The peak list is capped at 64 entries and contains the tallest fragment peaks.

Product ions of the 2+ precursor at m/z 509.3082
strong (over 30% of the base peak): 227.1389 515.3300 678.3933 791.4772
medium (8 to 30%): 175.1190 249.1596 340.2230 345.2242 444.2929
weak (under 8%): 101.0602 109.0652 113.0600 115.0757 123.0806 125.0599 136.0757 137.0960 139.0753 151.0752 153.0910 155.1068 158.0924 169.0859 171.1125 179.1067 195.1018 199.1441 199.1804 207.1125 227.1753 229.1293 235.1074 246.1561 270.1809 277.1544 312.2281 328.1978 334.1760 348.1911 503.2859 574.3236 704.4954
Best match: (ac)-AILYAVVAR
Conf.: 0.99
Modifications: acetylation on the N-terminus
Explained intensity: 94%
Bonds covered: 7 of 8
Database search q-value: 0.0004
Measured neutral mass: 1016.602 Da
Order not fixed by the main ion series: A1-I2
Marked peaks: 175.12: y1, 246.16: y2, 345.22: y3, 444.29: y4, 515.33: y5, 678.39: y6, 791.48: y7, 227.14: b2, 340.22: b3, 503.29: b4, 574.32: b5, 158.09: y1-NH3, 229.13: y2-NH3, 328.20: y3-NH3, 199.14: a2, 312.23: a3, 171.11: internal AV, 199.18: internal IL-CO, 207.11: internal YA-CO, 227.18: internal IL, 235.11: internal YA, 249.16: internal LY-CO, 270.18: internal AVV, 277.15: internal LY, 334.18: internal YAV, 348.19: internal LYA, 136.08: imm. Y

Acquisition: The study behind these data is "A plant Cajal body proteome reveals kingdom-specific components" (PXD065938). The specimen is from Nicotiana benthamiana. Sample details: material: leaf; extract: streptavidin-enriched biotinylated proteins; treatment: biotin labelling; method: Q Exactive HF, top7; pooled peak list. Proteolytic enzyme: trypsin. Fragments with a clear isotope pattern were recalculated as singly charged ions.